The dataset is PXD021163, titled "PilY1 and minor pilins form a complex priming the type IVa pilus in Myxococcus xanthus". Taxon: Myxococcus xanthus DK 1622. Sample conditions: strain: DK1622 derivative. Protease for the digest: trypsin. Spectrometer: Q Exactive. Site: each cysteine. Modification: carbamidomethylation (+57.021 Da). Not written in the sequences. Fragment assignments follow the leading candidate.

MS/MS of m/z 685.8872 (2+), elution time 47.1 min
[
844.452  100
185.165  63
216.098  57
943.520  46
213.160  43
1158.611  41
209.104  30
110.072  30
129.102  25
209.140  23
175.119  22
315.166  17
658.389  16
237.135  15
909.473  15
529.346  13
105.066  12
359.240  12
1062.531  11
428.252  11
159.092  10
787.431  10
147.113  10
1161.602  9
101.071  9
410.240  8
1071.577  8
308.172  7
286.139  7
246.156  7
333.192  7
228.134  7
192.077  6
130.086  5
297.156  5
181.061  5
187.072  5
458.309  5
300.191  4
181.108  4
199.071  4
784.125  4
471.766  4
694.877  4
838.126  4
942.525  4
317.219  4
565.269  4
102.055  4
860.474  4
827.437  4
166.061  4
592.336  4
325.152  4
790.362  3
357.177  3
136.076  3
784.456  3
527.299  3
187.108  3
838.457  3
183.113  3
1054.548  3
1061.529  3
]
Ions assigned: y1 = 175.119 | y2 = 246.156 | y3 = 359.240 | y4 = 458.309 | y5 = 529.346 | y6 = 658.389 | y7 = 787.431 | y8 = 844.452 | y9 = 943.520 | y10 = 1071.577 | y11 = 1158.611 | b2 = 213.160 | b3 = 300.191 | b4 = 428.252 | y10-NH3 = 1054.548 | b4-H2O = 410.240 | a2 = 185.165 | int. GE = 187.072 | int. VS = 187.108 | int. SQ = 216.098 | int. QV = 228.134 | int. VGE = 286.139 | int. VSQ-H2O = 297.156 | int. VSQ = 315.166 | imm(Q) = 101.071 | imm(E) = 102.055
What it could be:
1. LVSQVGEEAVLAR [99%]
Backbone bonds with an ion: 11 of 12
Protein match: FAD-binding FR-type domain-containing protein (MXAN_5336, Q1D1I7)
Protein positions: 666-678
Protein's organism: Myxococcus xanthus